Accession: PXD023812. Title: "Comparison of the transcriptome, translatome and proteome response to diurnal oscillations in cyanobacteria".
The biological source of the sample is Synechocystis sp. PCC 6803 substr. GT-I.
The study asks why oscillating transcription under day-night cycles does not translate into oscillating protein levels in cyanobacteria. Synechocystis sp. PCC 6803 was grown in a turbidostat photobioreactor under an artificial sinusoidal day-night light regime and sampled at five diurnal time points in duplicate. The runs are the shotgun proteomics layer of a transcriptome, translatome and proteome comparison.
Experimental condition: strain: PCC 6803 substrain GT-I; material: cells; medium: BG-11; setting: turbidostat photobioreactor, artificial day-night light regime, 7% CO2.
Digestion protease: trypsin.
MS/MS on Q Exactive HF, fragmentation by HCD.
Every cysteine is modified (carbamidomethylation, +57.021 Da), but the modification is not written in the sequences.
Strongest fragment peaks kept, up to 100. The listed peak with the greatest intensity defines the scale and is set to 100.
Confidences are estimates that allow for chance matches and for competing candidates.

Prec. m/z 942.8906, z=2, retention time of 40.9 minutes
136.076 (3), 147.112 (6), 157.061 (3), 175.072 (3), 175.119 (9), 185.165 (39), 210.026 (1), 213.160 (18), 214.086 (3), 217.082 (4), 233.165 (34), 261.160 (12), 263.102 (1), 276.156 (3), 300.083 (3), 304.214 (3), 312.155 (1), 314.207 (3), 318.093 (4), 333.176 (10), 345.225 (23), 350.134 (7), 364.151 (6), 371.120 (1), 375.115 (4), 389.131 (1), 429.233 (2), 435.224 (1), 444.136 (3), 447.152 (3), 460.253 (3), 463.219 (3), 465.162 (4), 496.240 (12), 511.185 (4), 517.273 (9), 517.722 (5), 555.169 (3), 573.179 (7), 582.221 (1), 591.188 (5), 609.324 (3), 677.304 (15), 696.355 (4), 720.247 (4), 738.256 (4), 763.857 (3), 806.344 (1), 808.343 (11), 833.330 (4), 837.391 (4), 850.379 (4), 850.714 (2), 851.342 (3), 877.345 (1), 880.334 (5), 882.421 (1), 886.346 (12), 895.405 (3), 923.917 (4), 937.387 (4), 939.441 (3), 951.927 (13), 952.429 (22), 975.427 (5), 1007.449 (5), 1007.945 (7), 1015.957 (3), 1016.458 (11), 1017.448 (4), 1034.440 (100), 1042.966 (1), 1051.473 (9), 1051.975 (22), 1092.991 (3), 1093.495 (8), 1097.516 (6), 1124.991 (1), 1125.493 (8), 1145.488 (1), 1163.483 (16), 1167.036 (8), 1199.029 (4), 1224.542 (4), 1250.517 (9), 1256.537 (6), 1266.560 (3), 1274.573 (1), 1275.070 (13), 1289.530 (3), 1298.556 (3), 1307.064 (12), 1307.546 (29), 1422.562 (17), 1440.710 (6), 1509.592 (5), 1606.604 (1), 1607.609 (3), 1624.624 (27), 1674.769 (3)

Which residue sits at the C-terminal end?
That is arginine (R).

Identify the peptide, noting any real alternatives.
IFN[Deamidated]SDGSEPEMCGN[Deamidated]GIR
ID confidence: 99%

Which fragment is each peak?
1034.44 [y9], 233.17 [a2], 1307.55 [y12], 1624.62 [y15], 345.23 [y3], 1422.56 [y13], 1163.48 [y10], 677.30 [y6], 886.35 [y16++], 261.16 [b2], 808.34 [y7], 517.27 [y5], 1250.52 [y11], 175.12 [y1], 350.13 [int. FN[Deamidated]S], 1509.59 [y14], 517.72 [y9++], 375.12 [int. N[Deamidated]SDG], 465.16 [int. FN[Deamidated]SD], 318.09 [int. N[Deamidated]SD], 937.39 [y8], 217.08 [int. SE], 833.33 [b8-H2O], 851.34 [b8], 463.22 [b4], 1607.61 [y15-NH3], 460.25 [y4], 300.08 [int. N[Deamidated]SD-H2O], 1289.53 [y12-H2O], 877.35 [y16-H2O++], 263.10 [int. FN[Deamidated]], 1606.60 [y15-H2O], 435.22 [a4], 389.13 [int. DGSE]